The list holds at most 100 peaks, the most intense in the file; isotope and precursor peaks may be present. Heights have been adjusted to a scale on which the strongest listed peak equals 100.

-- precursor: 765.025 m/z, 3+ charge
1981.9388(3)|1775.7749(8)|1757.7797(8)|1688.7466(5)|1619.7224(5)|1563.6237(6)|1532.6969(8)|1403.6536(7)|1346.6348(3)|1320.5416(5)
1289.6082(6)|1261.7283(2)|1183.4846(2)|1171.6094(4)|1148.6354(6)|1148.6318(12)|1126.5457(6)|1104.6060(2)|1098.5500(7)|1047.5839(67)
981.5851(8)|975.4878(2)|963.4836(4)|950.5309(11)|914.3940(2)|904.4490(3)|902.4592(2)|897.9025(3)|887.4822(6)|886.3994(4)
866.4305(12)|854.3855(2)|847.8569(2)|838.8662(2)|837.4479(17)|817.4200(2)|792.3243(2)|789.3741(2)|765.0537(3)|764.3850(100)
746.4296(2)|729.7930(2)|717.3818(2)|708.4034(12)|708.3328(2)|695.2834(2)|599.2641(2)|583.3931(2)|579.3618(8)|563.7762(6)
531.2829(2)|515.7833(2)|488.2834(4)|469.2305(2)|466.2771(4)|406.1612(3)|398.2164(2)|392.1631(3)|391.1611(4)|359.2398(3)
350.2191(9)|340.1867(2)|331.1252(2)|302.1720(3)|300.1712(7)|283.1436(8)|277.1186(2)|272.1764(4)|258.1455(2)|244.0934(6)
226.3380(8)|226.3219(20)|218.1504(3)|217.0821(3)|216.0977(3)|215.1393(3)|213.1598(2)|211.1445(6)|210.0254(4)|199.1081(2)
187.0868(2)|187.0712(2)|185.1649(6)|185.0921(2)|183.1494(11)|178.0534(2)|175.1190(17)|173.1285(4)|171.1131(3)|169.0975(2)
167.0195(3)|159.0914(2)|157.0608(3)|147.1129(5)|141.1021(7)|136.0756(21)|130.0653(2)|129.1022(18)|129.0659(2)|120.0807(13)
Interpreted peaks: 147.1129 [y1 +K]; 218.1504 [y2 +A]; 817.4200 [y7]; 904.4490 [y8 +S]; 975.4878 [y9 +A]; 1171.6094 [y11 +PV]; 300.1712 [b2 +LW]; 129.1022 [y1-H2O]; 272.1764 [a2]; 120.0807 [immonium F]; 159.0914 [immonium W]
Peptide call: LWMATM[+15.9949]QEDPVASSHFIDAK, 0.55; or LWM[+15.9949]ATMQEDPVASSHFIDAK, 0.35
Neutral mass: 2292.053 Da

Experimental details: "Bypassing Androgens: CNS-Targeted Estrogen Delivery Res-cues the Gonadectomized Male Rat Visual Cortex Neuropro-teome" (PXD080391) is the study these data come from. Origin (species): Rattus norvegicus. Visual cortex homogenized in 8 M urea, reduced, alkylated, trypsin digested, C18 cleanup; nanoLC on PepMap Neo C18 with Orbitrap Exploris 480, positive mode, DDA (90 min gradient) and DIA (60 min, variable 8 m/z windows). The sample: strain: Brown Norway; material: visual cortex. Digestion of the proteins employed trypsin. Which instrument? Orbitrap Exploris 480.